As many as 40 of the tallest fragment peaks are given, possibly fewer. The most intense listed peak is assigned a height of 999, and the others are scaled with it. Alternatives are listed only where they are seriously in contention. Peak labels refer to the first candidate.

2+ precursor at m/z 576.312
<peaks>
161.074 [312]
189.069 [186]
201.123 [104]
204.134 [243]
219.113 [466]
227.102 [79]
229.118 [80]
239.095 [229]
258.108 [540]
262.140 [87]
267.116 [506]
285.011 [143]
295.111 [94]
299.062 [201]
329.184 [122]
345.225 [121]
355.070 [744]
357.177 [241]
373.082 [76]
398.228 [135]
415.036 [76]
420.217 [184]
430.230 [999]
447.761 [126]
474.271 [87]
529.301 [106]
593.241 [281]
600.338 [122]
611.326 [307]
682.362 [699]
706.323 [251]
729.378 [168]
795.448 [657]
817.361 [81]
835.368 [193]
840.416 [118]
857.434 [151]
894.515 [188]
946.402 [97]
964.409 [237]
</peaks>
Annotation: y6 = 682.362 | y7 = 795.448 | b3 = 258.108 | y5 = 611.326 | b4 = 357.177 | y8 = 894.515 | y7 2+ = 398.228 | y8 2+ = 447.761 | a4 = 329.184 | y3 = 345.225 | y4 = 474.271
Interpretation: GAEVIAHEGLR [near certain, 99%]
Calculated mass: 1150.6095 Da
Explained intensity: 33%
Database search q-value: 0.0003
Source protein: HTH tetR-type domain-containing protein (aq_2185, O67930)
Protein positions: 12-22
Neutral mass: 1150.609 Da
Peptide ends: one end was not made by the enzyme
Order taken from the database: G1-E3, G9-R11

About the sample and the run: Organism: Aquifex aeolicus. Recorded for this sample: strain: VF5; material: cells; medium: SME mineral medium with thiosulfate under H2/CO2; time: late exponential phase; extract: total protein extract (5% SDS), S-Trap digestion. The protein sample was treated with trypsin for digestion. Spectra were recorded on Q Exactive using HCD fragmentation.